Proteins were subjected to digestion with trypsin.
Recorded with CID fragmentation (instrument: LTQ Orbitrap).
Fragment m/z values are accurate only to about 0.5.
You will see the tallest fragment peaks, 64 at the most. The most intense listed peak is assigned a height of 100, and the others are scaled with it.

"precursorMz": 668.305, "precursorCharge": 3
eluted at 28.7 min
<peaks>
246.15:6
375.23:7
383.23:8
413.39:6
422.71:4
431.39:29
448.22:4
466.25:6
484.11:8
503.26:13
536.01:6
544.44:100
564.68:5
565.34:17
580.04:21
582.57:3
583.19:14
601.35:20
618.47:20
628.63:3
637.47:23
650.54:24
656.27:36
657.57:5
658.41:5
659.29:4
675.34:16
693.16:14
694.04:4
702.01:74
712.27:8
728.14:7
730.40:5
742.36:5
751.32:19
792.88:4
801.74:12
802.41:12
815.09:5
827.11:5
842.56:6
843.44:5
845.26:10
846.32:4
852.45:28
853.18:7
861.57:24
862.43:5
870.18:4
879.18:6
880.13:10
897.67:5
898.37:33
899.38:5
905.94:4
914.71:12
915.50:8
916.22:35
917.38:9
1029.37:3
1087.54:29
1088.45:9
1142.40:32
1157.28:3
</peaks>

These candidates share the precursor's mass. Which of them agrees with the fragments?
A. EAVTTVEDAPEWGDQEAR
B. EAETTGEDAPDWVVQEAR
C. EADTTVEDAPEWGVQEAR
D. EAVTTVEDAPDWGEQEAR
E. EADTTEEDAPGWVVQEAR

It's A: EAVTTVEDAPEWGDQEAR. The counts of b and y ions that match are 20 for A, 4 for B, 10 for C, 15 for D and 3 for E.

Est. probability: 0.99
What each peak is: y9++ at 544.44, y12++ at 702.01, b9 at 916.22, b9-H2O at 898.37, b11 at 1142.40, y9 at 1087.54, y7++ at 431.39, y15++ at 852.45, y7 at 861.57, y11++ at 637.47, y10++ at 580.04, y5 at 618.47, b6 at 601.35, y13++ or b14++ at 751.32, y6 at 675.34, b6-H2O at 583.19, y4 at 503.26, y14++ at 801.74, b8 at 845.26, b9 13C at 917.38, y9 13C at 1088.45, b7-H2O at 712.27, b4-H2O at 383.23, y3 at 375.23, y2 at 246.15, y7 13C at 862.43, b15++ at 815.09, b9-H2O 13C at 899.38, b7 at 730.40, b17-H2O++ at 905.94, b8 13C at 846.32